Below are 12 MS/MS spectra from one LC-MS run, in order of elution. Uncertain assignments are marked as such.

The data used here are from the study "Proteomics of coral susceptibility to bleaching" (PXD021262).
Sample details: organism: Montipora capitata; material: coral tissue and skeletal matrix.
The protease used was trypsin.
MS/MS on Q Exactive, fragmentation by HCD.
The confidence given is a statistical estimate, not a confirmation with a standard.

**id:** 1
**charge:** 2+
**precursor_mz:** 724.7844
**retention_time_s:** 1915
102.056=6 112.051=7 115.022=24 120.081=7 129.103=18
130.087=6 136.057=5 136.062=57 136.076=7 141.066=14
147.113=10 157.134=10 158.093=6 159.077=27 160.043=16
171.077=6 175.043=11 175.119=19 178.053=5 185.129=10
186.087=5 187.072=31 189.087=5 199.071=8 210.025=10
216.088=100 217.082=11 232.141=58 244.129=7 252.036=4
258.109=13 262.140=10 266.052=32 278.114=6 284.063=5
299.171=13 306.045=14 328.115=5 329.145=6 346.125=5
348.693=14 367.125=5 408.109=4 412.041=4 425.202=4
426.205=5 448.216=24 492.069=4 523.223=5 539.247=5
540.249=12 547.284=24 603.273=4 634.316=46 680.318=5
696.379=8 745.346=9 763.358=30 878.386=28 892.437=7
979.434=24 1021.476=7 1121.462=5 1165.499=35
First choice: no confident match

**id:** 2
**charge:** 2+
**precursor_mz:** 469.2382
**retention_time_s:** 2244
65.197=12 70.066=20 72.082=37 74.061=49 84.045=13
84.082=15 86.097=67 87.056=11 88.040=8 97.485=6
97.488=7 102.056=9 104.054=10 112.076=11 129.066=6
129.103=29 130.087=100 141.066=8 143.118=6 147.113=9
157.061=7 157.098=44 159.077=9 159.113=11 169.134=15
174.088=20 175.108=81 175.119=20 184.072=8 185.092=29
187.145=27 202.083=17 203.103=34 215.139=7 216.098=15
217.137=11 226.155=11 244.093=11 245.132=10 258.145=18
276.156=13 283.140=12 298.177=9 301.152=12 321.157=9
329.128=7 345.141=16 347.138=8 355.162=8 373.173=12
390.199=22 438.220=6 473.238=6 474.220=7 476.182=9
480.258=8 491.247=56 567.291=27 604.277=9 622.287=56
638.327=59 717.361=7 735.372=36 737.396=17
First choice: no peptide assigned

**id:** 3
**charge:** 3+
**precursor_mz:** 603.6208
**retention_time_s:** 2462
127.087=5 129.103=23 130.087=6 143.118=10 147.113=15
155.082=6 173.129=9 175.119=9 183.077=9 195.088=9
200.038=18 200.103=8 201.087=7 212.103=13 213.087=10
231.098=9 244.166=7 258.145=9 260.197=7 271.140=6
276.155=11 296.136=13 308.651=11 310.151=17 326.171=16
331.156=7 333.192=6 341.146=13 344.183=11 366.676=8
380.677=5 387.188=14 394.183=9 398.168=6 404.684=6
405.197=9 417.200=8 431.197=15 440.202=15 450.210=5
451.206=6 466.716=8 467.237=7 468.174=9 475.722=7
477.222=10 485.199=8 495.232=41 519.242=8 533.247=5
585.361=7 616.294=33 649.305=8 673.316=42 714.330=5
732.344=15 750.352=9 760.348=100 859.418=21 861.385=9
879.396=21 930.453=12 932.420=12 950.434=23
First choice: unknown

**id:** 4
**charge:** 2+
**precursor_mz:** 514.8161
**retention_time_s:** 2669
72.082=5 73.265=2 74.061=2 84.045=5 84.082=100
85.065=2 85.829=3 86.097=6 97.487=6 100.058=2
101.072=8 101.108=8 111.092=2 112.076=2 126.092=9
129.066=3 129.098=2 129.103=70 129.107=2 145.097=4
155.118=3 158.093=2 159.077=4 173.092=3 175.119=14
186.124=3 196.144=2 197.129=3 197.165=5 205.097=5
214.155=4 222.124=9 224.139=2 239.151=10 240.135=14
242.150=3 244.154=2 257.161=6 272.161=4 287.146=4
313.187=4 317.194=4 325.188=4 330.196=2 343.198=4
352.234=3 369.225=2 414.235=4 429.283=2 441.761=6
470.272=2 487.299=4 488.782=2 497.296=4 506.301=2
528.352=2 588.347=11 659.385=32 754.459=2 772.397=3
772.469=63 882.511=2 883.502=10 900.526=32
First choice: no reliable match

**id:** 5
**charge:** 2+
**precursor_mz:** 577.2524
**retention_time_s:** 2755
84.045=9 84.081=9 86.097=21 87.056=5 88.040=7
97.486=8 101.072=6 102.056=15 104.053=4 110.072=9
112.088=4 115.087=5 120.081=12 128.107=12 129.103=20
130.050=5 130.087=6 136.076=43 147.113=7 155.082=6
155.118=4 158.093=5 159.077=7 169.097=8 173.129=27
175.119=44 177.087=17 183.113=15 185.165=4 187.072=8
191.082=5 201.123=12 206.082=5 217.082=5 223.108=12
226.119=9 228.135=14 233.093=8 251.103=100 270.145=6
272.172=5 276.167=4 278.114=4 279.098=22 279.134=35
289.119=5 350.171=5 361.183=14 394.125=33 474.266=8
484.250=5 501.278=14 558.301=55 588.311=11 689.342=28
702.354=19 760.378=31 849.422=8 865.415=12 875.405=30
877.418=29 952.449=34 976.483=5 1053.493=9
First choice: DYDAMGPQTR
ID confidence: high
Annotation: a2 (251.103); y5 (558.301); y1 (175.119); Y immonium (136.076); b3 (394.125); y7 (760.378); y8 (875.405); y6 (689.342); b2 (279.098); y4 (501.278); Q-NH3 immonium (84.045); int. PQ (226.119); int. DA (187.072); int. DA-CO (159.077); a1 (88.040); int. GP (155.082); Q immonium (101.072); y4-NH3 (484.250); y1-NH3 (158.093); M immonium (104.053); R-NH3 immonium (112.088); y2 (276.167)

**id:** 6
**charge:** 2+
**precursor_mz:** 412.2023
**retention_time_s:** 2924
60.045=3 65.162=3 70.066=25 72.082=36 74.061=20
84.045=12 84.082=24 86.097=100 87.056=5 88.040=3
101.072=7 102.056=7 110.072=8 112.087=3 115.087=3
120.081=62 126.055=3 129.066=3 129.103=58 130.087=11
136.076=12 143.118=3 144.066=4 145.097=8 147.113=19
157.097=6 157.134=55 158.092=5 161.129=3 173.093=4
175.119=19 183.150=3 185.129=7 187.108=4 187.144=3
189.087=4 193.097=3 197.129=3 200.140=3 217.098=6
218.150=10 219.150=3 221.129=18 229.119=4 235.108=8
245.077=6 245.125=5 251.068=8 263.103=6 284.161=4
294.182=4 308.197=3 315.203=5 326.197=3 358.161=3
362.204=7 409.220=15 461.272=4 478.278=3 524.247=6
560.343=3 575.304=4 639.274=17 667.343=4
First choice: no reliable match

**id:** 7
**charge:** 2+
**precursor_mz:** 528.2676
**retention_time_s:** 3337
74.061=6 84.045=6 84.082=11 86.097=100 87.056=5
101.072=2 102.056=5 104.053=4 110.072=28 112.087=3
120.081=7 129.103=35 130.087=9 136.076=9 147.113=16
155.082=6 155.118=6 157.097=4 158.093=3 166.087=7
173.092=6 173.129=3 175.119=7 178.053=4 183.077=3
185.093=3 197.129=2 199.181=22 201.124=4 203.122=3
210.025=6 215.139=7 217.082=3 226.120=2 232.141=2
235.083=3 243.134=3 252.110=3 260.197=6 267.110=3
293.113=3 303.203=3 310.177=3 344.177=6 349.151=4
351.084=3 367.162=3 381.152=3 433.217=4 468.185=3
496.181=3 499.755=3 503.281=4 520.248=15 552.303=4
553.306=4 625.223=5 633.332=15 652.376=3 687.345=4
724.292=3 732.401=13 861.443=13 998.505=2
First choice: no confident match

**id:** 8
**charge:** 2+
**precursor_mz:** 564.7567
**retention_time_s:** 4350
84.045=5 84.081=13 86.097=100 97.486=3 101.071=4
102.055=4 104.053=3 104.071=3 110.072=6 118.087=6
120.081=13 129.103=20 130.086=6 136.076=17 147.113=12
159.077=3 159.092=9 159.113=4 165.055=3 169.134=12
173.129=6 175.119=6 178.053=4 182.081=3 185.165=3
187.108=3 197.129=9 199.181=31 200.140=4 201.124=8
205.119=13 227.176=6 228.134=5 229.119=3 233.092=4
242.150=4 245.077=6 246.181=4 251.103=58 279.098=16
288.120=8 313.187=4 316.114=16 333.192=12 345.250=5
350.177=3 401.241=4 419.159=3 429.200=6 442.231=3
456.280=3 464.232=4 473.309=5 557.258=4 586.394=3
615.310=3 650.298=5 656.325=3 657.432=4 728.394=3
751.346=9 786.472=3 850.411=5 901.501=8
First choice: DYVTGEMWK
ID confidence: fairly high
Annotation: a2 (251.103); y1-H2O (129.103); Y immonium (136.076); b2 (279.098); K-NH3 immonium (84.081); y1 (147.113); y2 (333.192); W immonium (159.092); y6 (751.346); int. TGE (288.120); y1-NH3 (130.086); E-H2O immonium (84.045); y5 (650.298); y7 (850.411); E immonium (102.055); y3 (464.232); int. TGEM (419.159); M immonium (104.053)

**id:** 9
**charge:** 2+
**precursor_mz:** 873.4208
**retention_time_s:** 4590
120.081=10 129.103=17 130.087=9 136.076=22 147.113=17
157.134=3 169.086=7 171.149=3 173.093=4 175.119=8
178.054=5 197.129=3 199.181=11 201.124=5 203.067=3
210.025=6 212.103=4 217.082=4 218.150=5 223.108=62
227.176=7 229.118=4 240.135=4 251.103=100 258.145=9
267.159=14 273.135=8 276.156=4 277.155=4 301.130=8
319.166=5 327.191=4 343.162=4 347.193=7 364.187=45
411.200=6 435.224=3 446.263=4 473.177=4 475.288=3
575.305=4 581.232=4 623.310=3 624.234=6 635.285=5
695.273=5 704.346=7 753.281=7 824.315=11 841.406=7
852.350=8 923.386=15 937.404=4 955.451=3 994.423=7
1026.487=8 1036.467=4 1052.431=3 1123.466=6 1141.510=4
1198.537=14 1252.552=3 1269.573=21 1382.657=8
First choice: no reliable match

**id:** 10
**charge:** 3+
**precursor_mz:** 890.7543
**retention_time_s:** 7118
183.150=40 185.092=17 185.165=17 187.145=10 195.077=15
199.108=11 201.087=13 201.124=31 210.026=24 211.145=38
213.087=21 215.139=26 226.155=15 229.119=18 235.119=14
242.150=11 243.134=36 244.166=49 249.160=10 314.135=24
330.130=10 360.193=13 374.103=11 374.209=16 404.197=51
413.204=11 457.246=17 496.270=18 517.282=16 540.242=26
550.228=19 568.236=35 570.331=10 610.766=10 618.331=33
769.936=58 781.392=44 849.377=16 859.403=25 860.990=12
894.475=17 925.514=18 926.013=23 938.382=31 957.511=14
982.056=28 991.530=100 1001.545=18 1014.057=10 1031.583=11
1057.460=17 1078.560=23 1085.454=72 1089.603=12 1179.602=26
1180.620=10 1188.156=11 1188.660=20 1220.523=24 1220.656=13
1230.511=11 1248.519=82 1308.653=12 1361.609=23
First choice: no reliable match

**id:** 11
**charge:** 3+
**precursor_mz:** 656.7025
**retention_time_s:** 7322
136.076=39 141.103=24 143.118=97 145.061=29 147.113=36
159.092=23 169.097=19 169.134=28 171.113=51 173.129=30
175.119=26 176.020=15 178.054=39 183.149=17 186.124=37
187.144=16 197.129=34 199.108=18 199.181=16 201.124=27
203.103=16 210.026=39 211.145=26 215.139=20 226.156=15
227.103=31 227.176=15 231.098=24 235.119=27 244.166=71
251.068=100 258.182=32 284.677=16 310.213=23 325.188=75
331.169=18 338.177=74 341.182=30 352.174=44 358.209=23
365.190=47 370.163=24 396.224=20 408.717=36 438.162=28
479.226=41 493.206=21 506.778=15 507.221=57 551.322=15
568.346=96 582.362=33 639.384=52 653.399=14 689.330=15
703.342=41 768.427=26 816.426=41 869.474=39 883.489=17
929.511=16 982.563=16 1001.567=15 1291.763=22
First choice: VAPEEHPILLTEAPLNPK
ID confidence: fairly high
Lower-ranked matches: IAPEEHPVLLTEAPLNPK (very low)
Annotation (best match): a2 (143.118); y5 (568.346); int. PLN (325.188); y2 (244.166); y6 (639.384); b2 (171.113); int. PEEHPI (703.342); y8 (869.474); y1 (147.113); y3-NH3 (341.182); y7 (768.427); y3 (358.209); int. PEEH (493.206); int. APLN (396.224); y5++ (284.677); y9 (982.563); y2-H2O (226.156); y5-NH3 (551.322); y12++ (653.399)

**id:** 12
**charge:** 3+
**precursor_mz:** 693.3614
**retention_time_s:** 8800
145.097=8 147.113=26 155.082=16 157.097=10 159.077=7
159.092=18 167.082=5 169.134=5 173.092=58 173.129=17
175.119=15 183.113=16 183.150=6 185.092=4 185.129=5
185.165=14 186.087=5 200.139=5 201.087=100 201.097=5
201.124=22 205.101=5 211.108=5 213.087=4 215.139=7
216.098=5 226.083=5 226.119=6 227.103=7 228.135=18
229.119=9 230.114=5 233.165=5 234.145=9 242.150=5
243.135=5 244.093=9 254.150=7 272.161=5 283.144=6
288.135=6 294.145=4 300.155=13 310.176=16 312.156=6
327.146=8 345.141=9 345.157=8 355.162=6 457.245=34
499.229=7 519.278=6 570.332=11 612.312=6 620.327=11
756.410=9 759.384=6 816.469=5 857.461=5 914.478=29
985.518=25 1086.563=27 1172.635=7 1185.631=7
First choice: unidentified